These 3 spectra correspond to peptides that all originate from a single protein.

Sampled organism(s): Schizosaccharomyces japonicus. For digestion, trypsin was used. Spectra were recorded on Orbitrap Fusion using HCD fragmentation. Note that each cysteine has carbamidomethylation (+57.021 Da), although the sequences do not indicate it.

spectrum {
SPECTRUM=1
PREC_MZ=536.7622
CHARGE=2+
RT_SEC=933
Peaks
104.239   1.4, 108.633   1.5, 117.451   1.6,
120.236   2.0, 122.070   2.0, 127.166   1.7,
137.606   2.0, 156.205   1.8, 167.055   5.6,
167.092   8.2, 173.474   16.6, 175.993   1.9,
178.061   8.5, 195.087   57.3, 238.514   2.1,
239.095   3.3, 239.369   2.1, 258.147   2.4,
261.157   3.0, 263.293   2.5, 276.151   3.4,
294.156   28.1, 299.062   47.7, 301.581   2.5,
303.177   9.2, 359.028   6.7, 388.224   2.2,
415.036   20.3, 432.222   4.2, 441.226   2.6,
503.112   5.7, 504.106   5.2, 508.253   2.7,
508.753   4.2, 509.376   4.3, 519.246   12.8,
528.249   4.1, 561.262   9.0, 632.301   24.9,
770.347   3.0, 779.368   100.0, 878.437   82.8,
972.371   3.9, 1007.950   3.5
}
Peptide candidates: {"GHVFAEEQR": "99%"}
Marked peaks: 779.368 is y6, 878.437 is y7, 195.087 is b2, 294.156 is b3, 632.301 is y5, 303.177 is y2, 561.262 is y4, 167.092 is a2, 432.222 is y3, 528.249 is precursor-17^2, 770.347 is b7, 508.253 is y8^2, 441.226 is b4

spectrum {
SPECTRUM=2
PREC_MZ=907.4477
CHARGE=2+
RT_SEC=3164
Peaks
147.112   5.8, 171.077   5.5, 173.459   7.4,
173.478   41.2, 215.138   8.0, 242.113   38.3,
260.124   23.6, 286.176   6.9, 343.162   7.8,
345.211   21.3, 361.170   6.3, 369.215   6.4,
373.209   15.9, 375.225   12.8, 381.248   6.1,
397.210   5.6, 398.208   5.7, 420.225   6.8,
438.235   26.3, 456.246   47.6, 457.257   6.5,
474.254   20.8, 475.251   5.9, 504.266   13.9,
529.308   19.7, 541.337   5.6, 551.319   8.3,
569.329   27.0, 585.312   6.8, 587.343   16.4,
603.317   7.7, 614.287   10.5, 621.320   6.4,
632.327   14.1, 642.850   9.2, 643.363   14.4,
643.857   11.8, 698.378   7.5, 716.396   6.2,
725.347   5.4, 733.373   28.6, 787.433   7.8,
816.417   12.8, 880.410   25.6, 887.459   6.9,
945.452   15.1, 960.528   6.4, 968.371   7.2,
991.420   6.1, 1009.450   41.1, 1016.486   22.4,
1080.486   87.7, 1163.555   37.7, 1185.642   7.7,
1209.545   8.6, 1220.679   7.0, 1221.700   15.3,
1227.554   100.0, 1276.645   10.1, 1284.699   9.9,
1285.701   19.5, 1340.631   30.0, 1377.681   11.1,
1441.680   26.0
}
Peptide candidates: {"STAITLFAEM[+15.9949]TQEDLK": "99%"}
Marked peaks: 1227.554 is y10, 1080.486 is y9, 456.246 is b5-18, 1009.450 is y8, 242.113 is b3-18, 1163.555 is y10-64, 1340.631 is y11, 733.373 is y6, 569.329 is b6-18, 1441.680 is y12, 880.410 is y7, 260.124 is b3, 1016.486 is y9-64, 345.211 is a4, 474.254 is b5, 587.343 is b6, 373.209 is b4, 945.452 is y8-64, 632.327 is y5, 504.266 is y4, 375.225 is y3, 1377.681 is y12-64, 614.287 is y10^2, 1276.645 is y11-64, 1209.545 is y10-18, 215.138 is int. IT, 787.433 is b8-18, 286.176 is int. TAI, 716.396 is b7-18, 147.112 is y1, 171.077 is b2-18

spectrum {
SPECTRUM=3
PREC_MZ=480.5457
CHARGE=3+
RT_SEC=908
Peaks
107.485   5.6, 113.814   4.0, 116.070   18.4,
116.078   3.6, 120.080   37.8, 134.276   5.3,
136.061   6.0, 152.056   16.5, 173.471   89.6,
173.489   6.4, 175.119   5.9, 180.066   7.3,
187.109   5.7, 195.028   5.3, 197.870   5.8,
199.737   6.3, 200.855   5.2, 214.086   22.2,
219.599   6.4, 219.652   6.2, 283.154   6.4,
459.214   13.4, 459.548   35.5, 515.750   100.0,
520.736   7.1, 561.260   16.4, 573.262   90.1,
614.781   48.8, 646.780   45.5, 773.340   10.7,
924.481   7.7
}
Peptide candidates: {"FM[+15.9949]DTRPDEQER": "99%"}
Marked peaks: 515.750 is y8^2, 573.262 is y9^2, 614.781 is y10-64^2, 646.780 is y10^2, 120.080 is immonium F, 561.260 is y4, 459.214 is precursor-64^3, 773.340 is y6, 175.119 is y1

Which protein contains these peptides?
Elongation factor 2 (eft2b, B6JXX7).

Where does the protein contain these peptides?
FMDTRPDEQER (56-66), STAITLFAEMTQEDLK (72-87), GHVFAEEQR (752-760).

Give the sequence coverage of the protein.
4% coverage, from 36 of 842 residues.